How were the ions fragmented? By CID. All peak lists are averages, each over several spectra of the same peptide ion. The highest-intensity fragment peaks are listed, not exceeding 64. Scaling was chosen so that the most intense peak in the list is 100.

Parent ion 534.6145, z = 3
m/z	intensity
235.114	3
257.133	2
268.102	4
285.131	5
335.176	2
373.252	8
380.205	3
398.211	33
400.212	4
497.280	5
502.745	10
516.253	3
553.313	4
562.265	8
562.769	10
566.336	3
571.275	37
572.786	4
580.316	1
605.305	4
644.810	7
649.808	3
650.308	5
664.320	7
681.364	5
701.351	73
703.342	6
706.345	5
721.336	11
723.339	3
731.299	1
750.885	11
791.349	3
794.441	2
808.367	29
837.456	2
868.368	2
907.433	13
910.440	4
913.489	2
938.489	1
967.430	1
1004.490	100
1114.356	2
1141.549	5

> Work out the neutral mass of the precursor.
1600.822 Da, the result of (m/z minus 1.00728) times 3.

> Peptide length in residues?
It contains 14 residues.

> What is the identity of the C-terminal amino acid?
Arginine, R.

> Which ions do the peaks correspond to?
{"373.252": "y3 +VVR", "664.320": "y5 +MC(+57.02)", "721.336": "y6 +G", "808.367": "y7 +S", "907.433": "y8 +V", "1004.490": "y9 +P", "502.745": "y9++", "1141.549": "y10 +H", "571.275": "y10++", "644.810": "y11++ +F", "701.351": "y12++ +L", "750.885": "y13++ +V", "794.441": "b7", "938.489": "b9 +SG", "516.253": "y4-NH3", "791.349": "y7-NH3", "562.265": "y10-H2O++", "562.769": "y10-NH3++", "580.316": "b5-H2O", "235.114": "int HP", "257.133": "int FH-CO", "285.131": "int FH", "398.211": "int LFH", "497.280": "int VLFH"}

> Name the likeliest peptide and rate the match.
TVLFHPVSGMC(+57.02)VVR
Est. probability: 0.99

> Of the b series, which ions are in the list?
b7 and b9.

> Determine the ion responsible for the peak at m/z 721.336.
The peak at m/z 721.336 is assigned to y6, which represents the last 6 residues (GMCVVR), charge 1+.

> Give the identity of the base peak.
Peak at m/z 1004.490, assigned y9: the last 9 residues (PVSGMCVVR), charge 1+.